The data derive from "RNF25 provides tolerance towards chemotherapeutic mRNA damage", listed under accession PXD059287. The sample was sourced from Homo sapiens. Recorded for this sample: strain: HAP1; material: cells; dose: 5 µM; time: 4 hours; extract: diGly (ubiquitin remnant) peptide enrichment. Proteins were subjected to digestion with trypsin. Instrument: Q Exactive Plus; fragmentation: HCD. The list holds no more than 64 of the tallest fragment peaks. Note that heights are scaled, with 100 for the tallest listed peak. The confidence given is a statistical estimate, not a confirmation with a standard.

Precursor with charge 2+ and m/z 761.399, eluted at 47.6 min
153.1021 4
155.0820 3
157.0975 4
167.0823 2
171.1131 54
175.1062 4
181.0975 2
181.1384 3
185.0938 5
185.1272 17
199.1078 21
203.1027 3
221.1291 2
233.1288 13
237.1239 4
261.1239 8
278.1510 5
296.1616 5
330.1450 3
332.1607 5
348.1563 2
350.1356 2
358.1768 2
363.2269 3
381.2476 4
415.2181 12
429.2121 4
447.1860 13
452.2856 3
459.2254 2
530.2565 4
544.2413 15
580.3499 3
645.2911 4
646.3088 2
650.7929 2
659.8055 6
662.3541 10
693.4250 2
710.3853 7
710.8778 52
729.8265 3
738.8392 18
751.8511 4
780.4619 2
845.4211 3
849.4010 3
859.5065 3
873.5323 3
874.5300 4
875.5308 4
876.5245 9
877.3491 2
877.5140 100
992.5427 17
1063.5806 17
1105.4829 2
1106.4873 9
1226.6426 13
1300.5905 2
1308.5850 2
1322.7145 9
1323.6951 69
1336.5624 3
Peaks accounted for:
157.0975 → int PS-CO
167.0823 → int PS-H2O
171.1131 → a2
181.0975 → b2-H2O
185.0938 → int PS
185.1272 → y1
199.1078 → b2
233.1288 → int PY-CO
261.1239 → int PY
278.1510 → b3-H2O
296.1616 → b3
332.1607 → int PYA
350.1356 → int YAD
358.1768 → int PPY
381.2476 → y3
429.2121 → int PPYA
447.1860 → int PYAD
452.2856 → y4
459.2254 → b4
530.2565 → b5
544.2413 → int PPYAD
580.3499 → y5
645.2911 → b6
662.3541 → y12++
693.4250 → y6
710.8778 → y13++
780.4619 → y7
859.5065 → y8-H2O
877.5140 → y8
992.5427 → y9
1063.5806 → y10
1226.6426 → y11
1323.6951 → y12
First choice: TPPYADPSLQAPVR[Label:13C(6)15N(4)]
Estimated confidence: firm
Molecular formula: C62[13C]6H106N14[15N]4O21
Protein match: Transcription factor p65 (RELA, Q04206)
Position in protein: 254-267
Species: Homo sapiens
Neutral mass: 1520.783 Da